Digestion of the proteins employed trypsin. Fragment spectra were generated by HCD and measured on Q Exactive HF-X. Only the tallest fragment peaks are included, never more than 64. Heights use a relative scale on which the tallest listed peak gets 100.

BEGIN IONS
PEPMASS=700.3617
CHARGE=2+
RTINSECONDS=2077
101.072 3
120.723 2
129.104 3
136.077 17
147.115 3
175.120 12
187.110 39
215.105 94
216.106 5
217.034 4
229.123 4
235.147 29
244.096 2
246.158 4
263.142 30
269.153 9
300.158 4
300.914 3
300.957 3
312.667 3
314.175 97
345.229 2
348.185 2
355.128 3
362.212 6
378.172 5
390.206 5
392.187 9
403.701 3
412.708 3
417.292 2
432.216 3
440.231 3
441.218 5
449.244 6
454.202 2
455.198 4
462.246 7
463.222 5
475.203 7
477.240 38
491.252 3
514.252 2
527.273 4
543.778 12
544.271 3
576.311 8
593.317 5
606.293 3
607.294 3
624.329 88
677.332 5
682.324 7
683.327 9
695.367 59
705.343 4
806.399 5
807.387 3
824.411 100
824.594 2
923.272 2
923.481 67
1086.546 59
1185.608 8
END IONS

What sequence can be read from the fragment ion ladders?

The 2+ precursor at m/z 700.3617 corresponds to a neutral mass of 1398.709 Da.

y series, C-terminal residue first, counted from water plus a proton (19.018):
y1 175.120: +156.102 = R
y2 246.158: +71.038 = A
y? 527.273: +281.115 = a gap, not read here
y? 624.329: +97.056 = P
y? 695.367: +71.038 = A
y? 824.411: +129.044 = E
y? 923.481: +99.070 = V
y? 1086.546: +163.065 = Y
y? 1185.608: +99.062 = V
Difference between MH+ and the last y ion: 214.11 = a mass that would fit D + V

The b-ion series, read from the N-terminus, with a start of 1.007 (one proton):
b2 215.105: +214.098 = a mass that would fit D + V
b3 314.175: +99.070 = V
b4 477.240: +163.065 = Y
b5 576.311: +99.071 = V
b6 705.343: +129.032 = E

So far the sequence reads <214.098>VYVEAP<281.115>AR, with masses in place of the unread parts.

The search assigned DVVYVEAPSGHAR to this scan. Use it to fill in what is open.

214.098 = DV (calculated 214.095)
281.115 = SGH (calculated 281.112)
Whole peptide: calculated 1398.689 Da, measured 1398.709.

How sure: 0.99
Interpreted peaks:
Imm-Y 136.077
y1 175.120
a2 187.110
b2 215.105
b2 13C 216.106
int. VE 229.123
int. VY-CO 235.147
y2 246.158
int. VY 263.142
int. VEA 300.158
y6^2 312.667
b3 314.175
y7^2 348.185
int. VVY 362.212
int. YVE 392.187
y8-H2O^2 403.701
y8^2 412.708
a4 449.244
y9^2 462.246
int. YVEA 463.222
b4 477.240
int. VYVE 491.252
y5 527.273
y10^2 543.778
b5 576.311
y11^2 593.317
y6-NH3 607.294
y6 624.329
y7 695.367
b6 705.343
y8-H2O 806.399
y8-NH3 807.387
y8 824.411
y9 923.481
y10 1086.546
y11 1185.608